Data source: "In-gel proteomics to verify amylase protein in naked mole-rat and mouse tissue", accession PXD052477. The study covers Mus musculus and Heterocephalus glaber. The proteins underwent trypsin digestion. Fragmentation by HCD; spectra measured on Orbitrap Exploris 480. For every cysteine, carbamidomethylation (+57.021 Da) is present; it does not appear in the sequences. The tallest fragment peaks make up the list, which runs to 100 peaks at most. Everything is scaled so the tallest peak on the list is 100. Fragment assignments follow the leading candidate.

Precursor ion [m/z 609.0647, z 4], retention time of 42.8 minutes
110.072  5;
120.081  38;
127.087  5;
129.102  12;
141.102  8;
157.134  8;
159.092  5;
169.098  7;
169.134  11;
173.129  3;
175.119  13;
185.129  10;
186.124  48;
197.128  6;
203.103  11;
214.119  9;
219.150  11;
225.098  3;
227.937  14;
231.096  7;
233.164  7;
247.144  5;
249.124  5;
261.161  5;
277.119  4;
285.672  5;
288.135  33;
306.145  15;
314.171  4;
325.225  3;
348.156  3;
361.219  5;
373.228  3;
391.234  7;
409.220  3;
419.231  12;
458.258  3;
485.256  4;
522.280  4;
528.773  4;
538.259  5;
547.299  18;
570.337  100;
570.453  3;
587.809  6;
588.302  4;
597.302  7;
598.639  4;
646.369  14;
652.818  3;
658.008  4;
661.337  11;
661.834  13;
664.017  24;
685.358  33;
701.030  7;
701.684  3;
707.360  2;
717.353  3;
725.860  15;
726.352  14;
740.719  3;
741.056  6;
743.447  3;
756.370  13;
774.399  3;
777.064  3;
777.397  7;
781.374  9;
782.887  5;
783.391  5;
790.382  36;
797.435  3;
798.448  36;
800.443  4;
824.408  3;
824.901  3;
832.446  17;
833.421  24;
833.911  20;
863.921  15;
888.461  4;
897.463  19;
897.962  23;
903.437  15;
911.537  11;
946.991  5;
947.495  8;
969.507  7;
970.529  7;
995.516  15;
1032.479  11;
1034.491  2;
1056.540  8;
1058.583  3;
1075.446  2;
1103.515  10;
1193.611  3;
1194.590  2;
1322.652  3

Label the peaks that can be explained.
{"186.124": "a2", "664.017": "y16^3+", "833.421": "y13^2+", "897.962": "y14^2+ isotope", "897.463": "y14^2+", "547.299": "y4", "832.446": "y6", "995.516": "y16^2+", "726.352": "y11^2+", "646.369": "y5", "175.119": "y1", "661.834": "y10^2+", "214.119": "b2", "947.495": "y15^2+ isotope", "1056.540": "y8", "597.302": "y9^2+", "969.507": "y7", "741.056": "y18^3+ isotope", "110.072": "immonium H", "946.991": "y15^2+", "783.391": "y12^2+ isotope", "159.092": "immonium W", "782.887": "y12^2+", "361.219": "y3", "588.302": "y9-H2O^2+", "598.639": "y14^3+", "528.773": "y8^2+", "485.256": "y7^2+", "888.461": "y14-H2O^2+", "325.225": "PVK internal", "824.901": "y13-NH3^2+", "740.719": "y18^3+", "652.818": "y10-H2O^2+", "824.408": "y13-H2O^2+", "1193.611": "y9", "1322.652": "y10"}

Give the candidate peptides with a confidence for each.
* NVTEPVKTLEEHSHWVWSVR, 99%